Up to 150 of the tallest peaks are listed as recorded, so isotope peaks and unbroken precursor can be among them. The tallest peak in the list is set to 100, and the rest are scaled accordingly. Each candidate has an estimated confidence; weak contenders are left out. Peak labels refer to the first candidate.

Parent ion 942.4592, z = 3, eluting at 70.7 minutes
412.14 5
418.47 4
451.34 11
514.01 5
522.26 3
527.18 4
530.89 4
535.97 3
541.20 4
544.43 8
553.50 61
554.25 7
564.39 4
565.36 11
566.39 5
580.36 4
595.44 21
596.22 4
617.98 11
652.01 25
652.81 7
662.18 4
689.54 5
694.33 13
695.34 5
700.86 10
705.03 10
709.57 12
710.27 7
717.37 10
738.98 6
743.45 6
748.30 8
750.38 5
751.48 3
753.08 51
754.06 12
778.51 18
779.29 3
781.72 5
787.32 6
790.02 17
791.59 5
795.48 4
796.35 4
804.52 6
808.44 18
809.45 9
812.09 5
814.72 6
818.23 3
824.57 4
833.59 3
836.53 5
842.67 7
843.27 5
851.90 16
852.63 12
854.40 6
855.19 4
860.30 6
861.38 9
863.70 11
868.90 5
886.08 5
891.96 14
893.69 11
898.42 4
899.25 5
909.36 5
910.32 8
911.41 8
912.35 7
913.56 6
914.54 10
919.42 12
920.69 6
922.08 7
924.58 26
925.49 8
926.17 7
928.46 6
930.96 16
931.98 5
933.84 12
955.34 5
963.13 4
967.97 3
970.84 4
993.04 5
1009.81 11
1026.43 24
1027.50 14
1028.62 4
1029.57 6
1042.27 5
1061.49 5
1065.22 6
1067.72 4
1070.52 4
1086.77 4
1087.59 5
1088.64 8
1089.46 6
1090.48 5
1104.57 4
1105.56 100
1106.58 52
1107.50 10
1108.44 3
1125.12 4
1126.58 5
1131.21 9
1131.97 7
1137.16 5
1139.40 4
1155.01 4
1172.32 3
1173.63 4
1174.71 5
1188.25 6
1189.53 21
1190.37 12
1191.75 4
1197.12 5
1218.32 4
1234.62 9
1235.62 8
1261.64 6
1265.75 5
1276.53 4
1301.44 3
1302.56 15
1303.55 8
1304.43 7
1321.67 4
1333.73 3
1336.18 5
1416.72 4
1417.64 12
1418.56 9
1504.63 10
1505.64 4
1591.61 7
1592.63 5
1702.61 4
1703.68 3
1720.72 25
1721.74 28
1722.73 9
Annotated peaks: 451.34 y1 +K(+304.21), 565.36 y2 +N, 694.33 y3 +E, 808.44 y4 +N, 1105.56 y7 +PAE, 553.50 y7++, 1234.62 y8 +E, 617.98 y8++, 1321.67 y9 +S, 705.03 y10++ +S, 748.30 b4, 1026.43 b6 +YD, 1189.53 b7 +Y, 595.44 b7++, 1302.56 b8 +L, 1417.64 b9 +D, 709.57 b9++, 1504.63 b10 +S, 753.08 b10++, 1591.61 b11 +S, 1720.72 b12 +E, 861.38 b12++, 1009.81 b15++ +PAE, 1131.21 b17++ +NE, 919.42 y5-H2O, 851.90 b12-H2O++, 566.39 y2 isotope, 695.34 y3 isotope, 809.45 y4 isotope, 1027.50 b6 isotope, 1106.58 y7 isotope, 1190.37 b7 isotope, 1235.62 y8 isotope, 1303.55 b8 isotope, 1418.56 b9 isotope, 1592.63 b11 isotope, 1721.74 b12 isotope
Rank 1: (+304.21)-SENIYDYLDSSEPAENENK(+304.21)
Reliability: 99%
Modifications: a TMTpro tag on the N-terminus and a TMTpro tag on K19; Molecular formula: C109[13C]14H187N25[15N]4O46; Precursor error: +0.8 ppm; Share of listed intensity explained: 48%; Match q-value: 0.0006; Species: Homo sapiens; Observed mass: 2824.356 Da; Order taken from the database: S1-I4, Y5-D6, P13-E15

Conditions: This sample is of Homo sapiens origin. The proteins had been digested by trypsin. Instrument used: Orbitrap Fusion Lumos. Fragmentation used: CID. Low-resolution MS/MS; allow 0.5 m/z on fragment masses.